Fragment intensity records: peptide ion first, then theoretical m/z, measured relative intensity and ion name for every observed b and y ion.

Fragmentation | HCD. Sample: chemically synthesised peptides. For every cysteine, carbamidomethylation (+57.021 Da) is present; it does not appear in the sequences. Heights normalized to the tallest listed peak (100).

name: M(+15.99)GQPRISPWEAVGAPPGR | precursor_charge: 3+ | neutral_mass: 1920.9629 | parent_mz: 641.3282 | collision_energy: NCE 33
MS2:
175.119   5 = y1, 205.064   4 = b2, 213.627   5 = y4²⁺, 329.193   6 = y3, 333.123   12 = b3, 393.700   1 = b7²⁺
426.246   41 = y4, 442.226   8 = b8²⁺, 497.283   14 = y5, 535.266   8 = b9²⁺, 554.305   100 = y6, 586.277   4 = b5
599.787   26 = b10²⁺, 635.306   10 = b11²⁺, 653.373   25 = y7, 699.361   5 = b6, 724.410   19 = y8, 786.393   20 = b7
795.431   8 = y15²⁺, 853.453   8 = y9, 1069.525   14 = b9, 1198.567   6 = b10, 1269.604   7 = b11

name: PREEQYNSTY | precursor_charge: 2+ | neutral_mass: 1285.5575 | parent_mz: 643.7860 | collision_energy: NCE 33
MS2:
182.081   65 = y1, 254.161   13 = b2, 283.129   49 = y2, 320.656   20 = b5²⁺, 370.161   4 = y3, 383.204   5 = b3
402.188   6 = b6²⁺, 459.209   19 = b7²⁺, 502.725   18 = b8²⁺, 512.246   43 = b4, 640.305   100 = b5, 803.368   82 = b6
917.411   96 = b7, 1004.443   38 = b8, 1105.491   10 = b9

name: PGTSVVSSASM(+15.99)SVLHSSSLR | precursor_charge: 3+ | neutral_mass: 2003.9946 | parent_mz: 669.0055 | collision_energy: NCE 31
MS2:
155.081   67 = b2, 175.119   44 = y1, 256.129   60 = b3, 288.203   8 = y2, 343.161   44 = b4, 343.683   26 = y6²⁺
375.235   6 = y3, 400.225   13 = y7²⁺, 442.230   37 = b5, 462.267   18 = y4, 493.275   5 = y9²⁺, 541.298   28 = b6
549.299   73 = y5, 566.793   5 = y10²⁺, 610.309   29 = y11²⁺, 628.330   16 = b7, 645.827   24 = y12²⁺, 686.358   90 = y6
689.343   35 = y13²⁺, 715.362   5 = b8, 732.859   100 = y14²⁺, 782.393   88 = y15²⁺, 799.442   70 = y7, 831.928   19 = y16²⁺
875.444   25 = y17²⁺, 898.510   16 = y8, 954.478   24 = y19²⁺, 985.543   27 = y9, 1107.499   9 = b12, 1132.578   9 = y10
1219.610   8 = y11, 1377.679   6 = y13, 1464.711   8 = y14

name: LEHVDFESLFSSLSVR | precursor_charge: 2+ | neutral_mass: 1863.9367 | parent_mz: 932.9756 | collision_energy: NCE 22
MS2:
175.119   10 = y1, 274.187   3 = y2, 361.219   14 = y3, 380.193   34 = b3, 474.303   7 = y4, 479.261   43 = b4
561.336   11 = y5, 594.288   21 = b5, 648.367   23 = y6, 741.357   21 = b6, 795.436   25 = y7, 811.912   100 = y14²⁺
845.920   3 = b15²⁺, 870.399   25 = b7, 876.434   6 = y15²⁺, 908.520   11 = y8, 957.431   8 = b8, 995.552   30 = y9
1070.515   12 = b9, 1124.595   21 = y10, 1217.584   14 = b10, 1271.663   15 = y11, 1304.616   7 = b11, 1386.690   49 = y12
1485.758   21 = y13, 1504.732   5 = b13, 1622.817   4 = y14

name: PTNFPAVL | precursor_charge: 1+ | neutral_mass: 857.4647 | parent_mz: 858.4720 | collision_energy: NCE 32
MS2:
199.108   13 = b2, 231.170   17 = y2, 302.207   3 = y3, 313.151   100 = b3, 399.260   62 = y4, 460.219   65 = b4
546.329   17 = y5, 557.272   11 = b5, 628.309   25 = b6, 727.377   19 = b7

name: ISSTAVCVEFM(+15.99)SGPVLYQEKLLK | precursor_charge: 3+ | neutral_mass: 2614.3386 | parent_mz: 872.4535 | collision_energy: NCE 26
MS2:
201.123   21 = b2, 260.197   7 = y2, 373.281   3 = y3, 460.240   8 = b5, 501.376   6 = y4, 559.309   8 = b6
615.876   5 = y10²⁺, 644.387   5 = y11²⁺, 687.903   5 = y12²⁺, 758.477   5 = y6, 761.421   50 = y13²⁺, 834.955   10 = y14²⁺
899.476   24 = y15²⁺, 921.540   13 = y7, 949.011   29 = y16²⁺, 1029.026   100 = y17²⁺, 1034.625   10 = y8, 1078.560   76 = y18²⁺
1114.079   38 = y19²⁺, 1164.603   21 = y20²⁺, 1208.119   40 = y21²⁺, 1230.746   8 = y10, 1251.635   46 = y22²⁺, 1287.767   5 = y11
1374.799   14 = y12, 1521.834   4 = y13, 1668.903   5 = y14

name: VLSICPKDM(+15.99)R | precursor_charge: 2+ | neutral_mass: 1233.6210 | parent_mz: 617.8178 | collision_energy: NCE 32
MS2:
175.119   16 = y1, 213.160   56 = b2, 300.192   46 = b3, 322.154   100 = y2, 331.668   3 = y5²⁺, 411.683   30 = y6²⁺
413.276   6 = b4, 437.181   5 = y3, 468.225   12 = y7²⁺, 511.742   68 = y8²⁺, 565.276   3 = y4, 568.284   33 = y9²⁺
662.329   89 = y5, 822.360   63 = y6, 913.481   36 = b8, 935.444   14 = y7, 1022.476   55 = y8, 1060.517   3 = b9
1135.560   3 = y9

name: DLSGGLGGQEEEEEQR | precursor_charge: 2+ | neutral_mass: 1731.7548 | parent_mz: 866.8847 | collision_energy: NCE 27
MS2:
175.119   7 = y1, 229.118   12 = b2, 303.178   11 = y2, 316.150   4 = b3, 373.172   2 = b4, 430.193   22 = b5
432.220   11 = y3, 543.277   16 = b6, 561.263   13 = y4, 595.750   4 = y10²⁺, 600.299   6 = b7, 652.292   9 = y11²⁺
657.320   3 = b8, 680.802   9 = y12²⁺, 690.305   15 = y5, 709.313   19 = y13²⁺, 752.829   29 = y14²⁺, 785.379   3 = b9
809.371   2 = y15²⁺, 819.348   17 = y6, 914.421   3 = b10, 948.391   26 = y7, 1043.464   2 = b11, 1076.449   11 = y8
1133.471   33 = y9, 1172.507   5 = b12, 1190.492   100 = y10, 1303.576   11 = y11, 1360.598   9 = y12, 1417.619   10 = y13
1504.651   7 = y14

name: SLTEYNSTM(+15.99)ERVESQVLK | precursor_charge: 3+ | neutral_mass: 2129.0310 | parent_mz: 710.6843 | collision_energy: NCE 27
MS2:
147.113   5 = y1, 201.123   31 = b2, 260.197   5 = y2, 302.171   11 = b3, 431.214   6 = b4, 544.309   2 = y9²⁺
574.356   3 = y5, 617.827   3 = y10²⁺, 668.350   6 = y11²⁺, 711.867   18 = y12²⁺, 768.888   45 = y13²⁺, 850.420   82 = y14²⁺
914.941   41 = y15²⁺, 965.465   100 = y16²⁺

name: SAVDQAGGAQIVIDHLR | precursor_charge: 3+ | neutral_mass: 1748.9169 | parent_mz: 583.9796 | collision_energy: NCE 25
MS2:
159.076   44 = b2, 175.119   3 = y1, 258.145   24 = b3, 373.172   15 = b4, 376.724   3 = y6²⁺, 425.262   6 = y3
497.296   3 = y8²⁺, 501.230   6 = b5, 540.289   12 = y4, 561.325   9 = y10²⁺, 572.267   6 = b6, 589.836   82 = y11²⁺
625.354   82 = y12²⁺, 653.373   18 = y5, 689.383   29 = y13²⁺, 746.897   100 = y14²⁺, 752.441   18 = y6, 796.431   35 = y15²⁺
865.525   6 = y7, 993.584   3 = y8, 1178.664   6 = y11

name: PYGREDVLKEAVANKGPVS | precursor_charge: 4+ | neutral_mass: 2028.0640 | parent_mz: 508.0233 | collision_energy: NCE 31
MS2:
106.050   84 = y1, 205.118   13 = y2, 261.123   11 = b2, 302.171   13 = y3, 359.193   18 = y4, 359.661   32 = b6²⁺
386.222   8 = y8²⁺, 396.540   24 = b10³⁺, 409.196   13 = b7²⁺, 420.219   53 = b11³⁺, 453.242   29 = b12³⁺, 465.738   18 = b8²⁺
474.246   18 = b4, 476.268   11 = y14³⁺, 476.921   8 = b13³⁺, 487.287   26 = y5, 519.282   8 = y15³⁺, 529.785   26 = b9²⁺
550.309   24 = y11²⁺, 571.316   16 = y16³⁺, 576.641   21 = b16³⁺, 590.323   34 = y17³⁺, 594.306   45 = b10²⁺, 601.330   53 = y6
608.992   18 = b17³⁺, 629.825   50 = b11²⁺, 642.014   13 = b18³⁺, 644.678   45 = y18³⁺, 672.367   100 = y7, 679.359   18 = b12²⁺
714.878   11 = b13²⁺, 718.315   13 = b6, 771.436   24 = y8, 771.899   8 = b14²⁺, 817.384   26 = b7, 842.473   16 = y9
930.468   29 = b8, 971.516   5 = y10

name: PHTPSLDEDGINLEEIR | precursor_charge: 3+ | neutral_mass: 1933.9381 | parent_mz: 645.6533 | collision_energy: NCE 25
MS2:
175.119   7 = y1, 235.119   11 = b2, 288.203   9 = y2, 317.171   8 = b6²⁺, 330.190   5 = y5²⁺, 336.167   5 = b3
374.685   7 = b7²⁺, 387.211   8 = y6²⁺, 417.246   14 = y3, 439.206   10 = b8²⁺, 443.753   1 = y7²⁺, 496.720   13 = b9²⁺
520.251   4 = b5, 525.230   30 = b10²⁺, 546.288   49 = y4, 581.772   19 = b11²⁺, 633.336   4 = b6, 638.794   21 = b12²⁺
659.372   64 = y5, 695.336   8 = b13²⁺, 748.362   12 = b7, 759.857   2 = b14²⁺, 773.415   100 = y6, 800.397   2 = y14²⁺
824.378   3 = b15²⁺, 850.921   2 = y15²⁺, 877.405   7 = b8, 886.499   6 = y7, 943.521   12 = y8, 992.432   9 = b9
1049.453   55 = b10, 1058.548   9 = y9, 1162.537   14 = b11, 1187.590   8 = y10, 1276.580   5 = b12, 1302.617   1 = y11

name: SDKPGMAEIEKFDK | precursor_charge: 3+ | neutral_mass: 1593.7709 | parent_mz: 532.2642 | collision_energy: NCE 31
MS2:
147.113   13 = y1, 203.066   7 = b2, 262.140   7 = y2, 269.155   2 = y4²⁺, 308.642   2 = b6²⁺, 331.161   4 = b3
333.676   1 = y5²⁺, 344.160   2 = b7²⁺, 390.219   11 = y6²⁺, 408.681   3 = b8²⁺, 409.208   12 = y3, 428.214   1 = b4
454.740   4 = y7²⁺, 485.235   4 = b5, 490.258   6 = y8²⁺, 537.303   13 = y4, 555.779   3 = y9²⁺, 584.289   9 = y10²⁺
616.276   10 = b6, 632.816   100 = y11²⁺, 666.346   23 = y5, 687.313   10 = b7, 696.863   11 = y12²⁺, 724.840   5 = b13²⁺
754.377   2 = y13²⁺, 779.430   17 = y6, 816.356   14 = b8, 908.472   9 = y7, 929.440   2 = b9, 979.509   8 = y8
1058.482   1 = b10, 1110.550   2 = y9, 1167.571   4 = y10

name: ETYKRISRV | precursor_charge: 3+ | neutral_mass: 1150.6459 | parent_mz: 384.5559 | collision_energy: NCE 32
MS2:
118.086   1 = y1, 315.706   34 = y5²⁺, 361.219   19 = y3, 379.753   85 = y6²⁺, 461.285   100 = y7²⁺, 474.303   19 = y4
511.809   46 = y8²⁺, 517.791   11 = b8²⁺